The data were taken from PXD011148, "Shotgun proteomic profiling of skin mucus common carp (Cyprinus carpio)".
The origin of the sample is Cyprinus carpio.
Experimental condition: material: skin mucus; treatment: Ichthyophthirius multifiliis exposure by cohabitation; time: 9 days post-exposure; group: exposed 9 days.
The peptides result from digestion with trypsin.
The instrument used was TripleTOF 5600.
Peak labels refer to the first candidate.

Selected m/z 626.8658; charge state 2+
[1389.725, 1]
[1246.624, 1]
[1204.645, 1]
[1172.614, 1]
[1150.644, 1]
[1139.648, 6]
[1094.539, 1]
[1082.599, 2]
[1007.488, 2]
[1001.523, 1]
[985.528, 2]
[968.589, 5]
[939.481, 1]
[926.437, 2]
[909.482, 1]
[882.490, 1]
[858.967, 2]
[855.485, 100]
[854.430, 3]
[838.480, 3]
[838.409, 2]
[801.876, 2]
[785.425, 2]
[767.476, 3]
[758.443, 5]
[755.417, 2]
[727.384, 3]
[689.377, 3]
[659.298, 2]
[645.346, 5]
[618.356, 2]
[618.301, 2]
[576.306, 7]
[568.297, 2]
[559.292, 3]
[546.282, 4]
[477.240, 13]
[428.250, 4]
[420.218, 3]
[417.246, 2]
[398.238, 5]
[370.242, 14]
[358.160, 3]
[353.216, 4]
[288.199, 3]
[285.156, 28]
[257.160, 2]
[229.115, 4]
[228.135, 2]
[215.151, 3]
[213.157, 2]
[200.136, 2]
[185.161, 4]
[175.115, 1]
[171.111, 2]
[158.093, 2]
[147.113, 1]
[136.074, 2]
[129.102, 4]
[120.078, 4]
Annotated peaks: y2 = 288.199; y3 = 417.246; y4 = 546.282; y5 = 645.346; y6 = 758.443; y7 = 855.485; y7²⁺ = 428.250; y8 = 968.589; y9 = 1082.599; y10 = 1139.648; b2 = 171.111; b3 = 285.156; b4 = 398.238; y1-NH3 = 158.093; y7-NH3 = 838.480; a3 = 257.160; a4 = 370.242; p-NH3²⁺ = 618.356; internal LV = 213.157; internal NL = 228.135; internal VEE = 358.160; internal PLVEE = 568.297
First choice: IGNLPLVEELR - confident, 99%
Molecular formula: C56H97N15O17; Monoisotopic mass: 1251.7187 Da; Precursor mass error: -1.3 ppm; Share of listed intensity explained: 67%; Cleavages seen: 9 of 10